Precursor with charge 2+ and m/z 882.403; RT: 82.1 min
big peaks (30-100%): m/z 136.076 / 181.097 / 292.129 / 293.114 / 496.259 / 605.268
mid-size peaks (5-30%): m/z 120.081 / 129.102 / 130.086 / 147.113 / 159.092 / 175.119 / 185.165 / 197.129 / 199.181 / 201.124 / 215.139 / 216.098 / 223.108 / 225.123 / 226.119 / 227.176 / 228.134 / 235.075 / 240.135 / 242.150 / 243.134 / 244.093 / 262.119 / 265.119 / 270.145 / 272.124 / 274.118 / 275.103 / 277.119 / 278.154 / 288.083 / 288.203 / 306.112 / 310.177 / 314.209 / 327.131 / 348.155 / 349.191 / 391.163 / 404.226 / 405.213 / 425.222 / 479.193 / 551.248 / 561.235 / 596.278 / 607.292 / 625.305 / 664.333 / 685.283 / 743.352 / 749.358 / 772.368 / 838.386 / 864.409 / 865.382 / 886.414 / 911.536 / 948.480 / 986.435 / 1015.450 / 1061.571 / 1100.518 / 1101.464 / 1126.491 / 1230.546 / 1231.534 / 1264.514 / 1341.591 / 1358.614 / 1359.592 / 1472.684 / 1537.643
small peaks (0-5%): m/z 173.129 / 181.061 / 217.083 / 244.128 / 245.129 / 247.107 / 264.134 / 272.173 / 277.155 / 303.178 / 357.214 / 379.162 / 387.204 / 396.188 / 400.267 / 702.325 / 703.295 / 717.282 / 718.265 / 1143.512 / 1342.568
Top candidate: YQLQ(deam)SQENFEAFMK, confident
Calculated monoisotopic mass: 1762.7872 Da
Neutral mass: 1762.791 Da
Residues the ladder does not order: Y1-Q2
Assigned peaks:
120.081 → imm(F)
129.102 → y_1-H2O
130.086 → y_1-NH3
136.076 → imm(Y)
147.113 → y_1
215.139 → int. LQ(deam)-CO
216.098 → int. SQ
217.083 → int. Q(deam)S
242.150 → int. QL
243.134 → int. LQ(deam)
244.093 → int. EN
262.119 → int. NF
264.134 → a_2
274.118 → b_2-H2O
275.103 → b_2-NH3
277.119 → int. FE
278.154 → y_2
292.129 → b_2
348.155 → int. FEA
387.204 → b_3-H2O
391.163 → int. ENF
405.213 → b_3
425.222 → y_3
479.193 → int. EAFM
496.259 → y_4
607.292 → y_5-H2O
625.305 → y_5
772.368 → y_6
886.414 → y_7
1015.450 → y_8
1126.491 → y_9-NH3
1143.512 → y_9
1230.546 → y_10
1341.591 → y_11-H2O
1342.568 → y_11-NH3
1359.592 → y_11
1472.684 → y_12

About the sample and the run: The material is from Homo sapiens. Recorded for this sample: clinical group: histologically normal; time: fetal; material: liver; extract: basic reversed-phase peptide fractionation; method: basic reversed-phase fractionation, LTQ Orbitrap Elite; fraction: 04. The peptides result from digestion with trypsin. Fragmentation: HCD.